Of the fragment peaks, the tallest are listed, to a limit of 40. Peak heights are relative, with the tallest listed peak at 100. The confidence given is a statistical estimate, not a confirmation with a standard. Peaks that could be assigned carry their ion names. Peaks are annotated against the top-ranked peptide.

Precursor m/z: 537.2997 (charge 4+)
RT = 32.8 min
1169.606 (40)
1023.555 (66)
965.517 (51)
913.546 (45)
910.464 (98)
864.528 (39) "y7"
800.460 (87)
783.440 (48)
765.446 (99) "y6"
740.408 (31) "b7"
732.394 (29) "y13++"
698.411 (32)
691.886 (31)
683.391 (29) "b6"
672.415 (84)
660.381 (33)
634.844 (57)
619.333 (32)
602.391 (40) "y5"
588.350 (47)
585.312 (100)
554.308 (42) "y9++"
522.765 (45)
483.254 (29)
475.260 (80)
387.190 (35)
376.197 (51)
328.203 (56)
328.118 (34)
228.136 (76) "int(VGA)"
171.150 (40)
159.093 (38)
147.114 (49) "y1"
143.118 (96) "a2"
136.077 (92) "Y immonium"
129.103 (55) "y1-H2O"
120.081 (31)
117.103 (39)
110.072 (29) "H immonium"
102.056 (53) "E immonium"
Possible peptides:
* GLLHYVGAEVDQVYLDKVK (90%)
Molecular formula: C99H156N24O29
Calculated monoisotopic mass: 2145.1470 Da
Precursor mass error: +10.6 ppm
Bonds covered: 7 of 18
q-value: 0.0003
Protein match: Phosphoglucomutase (DEACI_2489, A0A8S0X5N7)
Location: 196-214
Species: Acididesulfobacillus acetoxydans
Measured neutral mass: 2145.170 Da
Residues whose order the peaks leave open: G1-V6, A8-V10, D11-Q12, L15-V18

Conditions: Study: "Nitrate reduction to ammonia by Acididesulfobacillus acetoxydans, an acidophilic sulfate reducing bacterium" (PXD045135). Sample source (organism): Acididesulfobacillus acetoxydans. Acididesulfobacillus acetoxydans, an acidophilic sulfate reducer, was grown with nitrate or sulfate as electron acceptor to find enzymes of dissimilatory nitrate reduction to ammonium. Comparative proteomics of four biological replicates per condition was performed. Conditions of this sample: strain: DSM 29876; material: cells; medium: anoxic basal medium with glycerol and yeast extract; time: mid-exponential phase; treatment: nitrate as electron acceptor (20 mM nitrate). Proteins were digested with trypsin. The instrument in this experiment was Orbitrap Exploris 480; ions were fragmented by HCD.